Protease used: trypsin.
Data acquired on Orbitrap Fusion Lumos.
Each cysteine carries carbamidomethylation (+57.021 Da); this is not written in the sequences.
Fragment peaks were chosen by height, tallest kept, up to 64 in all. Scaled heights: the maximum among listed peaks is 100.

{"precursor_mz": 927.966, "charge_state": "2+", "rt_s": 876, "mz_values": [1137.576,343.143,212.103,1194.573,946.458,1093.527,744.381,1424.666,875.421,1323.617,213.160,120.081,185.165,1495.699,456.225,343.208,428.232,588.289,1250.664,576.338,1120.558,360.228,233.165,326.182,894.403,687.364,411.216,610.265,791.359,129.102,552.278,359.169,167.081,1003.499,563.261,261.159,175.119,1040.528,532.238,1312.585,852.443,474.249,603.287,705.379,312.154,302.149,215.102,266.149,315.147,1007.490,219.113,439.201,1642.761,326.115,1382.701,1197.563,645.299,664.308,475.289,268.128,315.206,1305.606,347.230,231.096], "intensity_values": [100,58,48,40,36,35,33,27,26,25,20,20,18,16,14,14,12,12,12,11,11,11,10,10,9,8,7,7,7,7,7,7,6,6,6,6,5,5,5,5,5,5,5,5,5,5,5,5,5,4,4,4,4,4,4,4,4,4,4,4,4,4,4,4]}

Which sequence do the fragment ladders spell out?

The neutral mass is 1853.917 Da for the 2+ precursor at m/z 927.966.

y series read C-terminus first; origin at water plus a proton (19.018):
y1 175.119: +156.101 = R
y3 343.208: +168.089 = possibly A + P (order not shown)
y4 474.249: +131.041 = M
y5 588.289: +114.040 = N
y6 687.364: +99.075 = V
y7 744.381: +57.017 = G
y8 875.421: +131.040 = M
y9 946.458: +71.037 = A
y10 1093.527: +147.069 = F
y11 1194.573: +101.046 = T
y12 1323.617: +129.044 = E
y13 1424.666: +101.049 = T
y14 1495.699: +71.033 = A
y15 1642.761: +147.062 = F
Gap between the last y ion and the whole peptide (MH+): 212.16 = possibly L/I + V (order not shown)

The b series goes from the N-terminus, and its starting value is a proton (1.007):
b2 213.160: +212.153 = possibly L/I + V (order not shown)
b3 360.228: +147.068 = F

Together the steps give [gap 212.153]FATETFAMGVNM[gap 168.089]R, with each open stretch written as its mass.

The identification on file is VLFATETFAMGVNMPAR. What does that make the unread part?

Gap 212.153 -> VL (212.152)
Gap 168.089 -> PA (168.090)
The peptide's calculated mass is 1853.917 Da.

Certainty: confident, 99%
Peak identities: int NMP at 343.14, y11 at 1194.57, y9 at 946.46, y10 at 1093.53, y7 at 744.38, y13 at 1424.67, y8 at 875.42, y12 at 1323.62, b2 at 213.16, imm. F at 120.08, a2 at 185.17, y14 at 1495.70, y3 at 343.21, y5 at 588.29, b3 at 360.23, int LF-CO at 233.17, y3-NH3 at 326.18, y6 at 687.36, int LF at 261.16, y1 at 175.12, y4 at 474.25, int FA at 219.11, y15 at 1642.76, y12-H2O at 1305.61, int TE at 231.10